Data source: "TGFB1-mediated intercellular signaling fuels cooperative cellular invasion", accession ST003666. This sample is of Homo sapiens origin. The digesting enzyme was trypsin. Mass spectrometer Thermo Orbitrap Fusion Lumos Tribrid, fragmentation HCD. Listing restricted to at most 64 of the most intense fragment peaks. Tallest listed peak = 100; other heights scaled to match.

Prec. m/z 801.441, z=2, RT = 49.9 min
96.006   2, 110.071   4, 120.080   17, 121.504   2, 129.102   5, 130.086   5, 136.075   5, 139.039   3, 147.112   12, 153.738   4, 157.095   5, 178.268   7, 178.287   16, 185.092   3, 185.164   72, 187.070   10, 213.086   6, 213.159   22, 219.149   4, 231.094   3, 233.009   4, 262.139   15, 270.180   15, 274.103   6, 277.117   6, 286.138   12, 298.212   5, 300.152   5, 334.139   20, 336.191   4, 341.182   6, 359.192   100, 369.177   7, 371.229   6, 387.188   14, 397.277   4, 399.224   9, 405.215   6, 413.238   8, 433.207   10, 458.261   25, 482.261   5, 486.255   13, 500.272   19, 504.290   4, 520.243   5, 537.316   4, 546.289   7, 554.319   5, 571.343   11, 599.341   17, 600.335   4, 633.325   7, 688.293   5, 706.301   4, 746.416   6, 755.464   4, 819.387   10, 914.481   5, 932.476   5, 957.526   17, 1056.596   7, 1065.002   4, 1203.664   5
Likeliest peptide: LVGEFVSDALLVPDK
Assignment confidence: 99%
Calculated mass: 1600.8712 Da; Explained intensity: 72%; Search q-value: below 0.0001; Precursor neutral mass: 1600.867 Da; Stretches of unproven order: L1-V2, S7-D8, A9-L10
Peak identities:
imm(F): 120.080
y1-H2O: 129.102
y1-NH3: 130.086
y1: 147.112
int(VG): 157.095
int(PD-CO): 185.092
a2: 185.164
int(GE): 187.070
int(PD): 213.086
b2: 213.159
y2: 262.139
b3: 270.180
int(SDA): 274.103
int(EF): 277.117
int(VGE): 286.138
int(ALL): 298.212
int(DAL): 300.152
int(GEF): 334.139
y3-H2O: 341.182
y3: 359.192
a4: 371.229
int(SDAL): 387.188
int(ALLV): 397.277
b4: 399.224
int(DALL): 413.238
int(VGEF): 433.207
y4: 458.261
b5: 546.289
y5-NH3: 554.319
y5: 571.343
y7: 755.464
y9: 957.526
y10: 1056.596
y11: 1203.664